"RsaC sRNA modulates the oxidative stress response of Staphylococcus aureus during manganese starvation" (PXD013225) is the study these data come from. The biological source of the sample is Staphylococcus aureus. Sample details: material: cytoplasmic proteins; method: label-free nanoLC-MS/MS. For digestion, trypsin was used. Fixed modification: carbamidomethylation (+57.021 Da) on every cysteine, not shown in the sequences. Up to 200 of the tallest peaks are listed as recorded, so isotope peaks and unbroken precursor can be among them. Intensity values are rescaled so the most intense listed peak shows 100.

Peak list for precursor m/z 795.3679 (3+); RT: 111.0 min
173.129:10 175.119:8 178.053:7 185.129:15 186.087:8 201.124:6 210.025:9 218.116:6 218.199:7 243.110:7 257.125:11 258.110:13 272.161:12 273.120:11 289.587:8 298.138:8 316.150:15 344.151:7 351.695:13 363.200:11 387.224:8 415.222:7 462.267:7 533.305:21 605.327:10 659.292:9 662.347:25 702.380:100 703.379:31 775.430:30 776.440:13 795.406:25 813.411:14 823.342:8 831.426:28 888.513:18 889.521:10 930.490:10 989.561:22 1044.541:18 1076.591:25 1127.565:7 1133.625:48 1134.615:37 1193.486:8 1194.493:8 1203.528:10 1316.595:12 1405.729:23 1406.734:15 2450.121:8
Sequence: LSDVDEYNQEFNVEPGNSLSK
Estimated confidence: 99%
Other contenders: nothing close
Chemical formula: C102H154N26O40; Theoretical neutral mass: 2383.0816 Da; Precursor mass error: +0.1 ppm; Explained intensity: 37%; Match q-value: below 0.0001; Order not fixed by the main ion series: L1-S2, D5-E6, Y7-E10, G16-K21
Peak assignments:
ion	m/z
a2	173.129
b2	201.124
b3-18	298.138
b3	316.150
y7^2+	351.695
a4	387.224
b4	415.222
y6	605.327
b6	659.292
y7	702.380
y7 isotope	703.379
y8-18	813.411
y8	831.426
y9	930.490
y10	1044.541
b10	1193.486
b10 isotope	1194.493
Likely interfering peptide: AISGQGSTLIEAVTSR (2+, m/z 795.43): y1 175.119, b2 185.129, b3 272.161, y3 363.200, y4 462.267, y5 533.305, y6 662.347, y7 775.430, y8 888.513, y9 989.561, y11 1133.625, y14 1405.729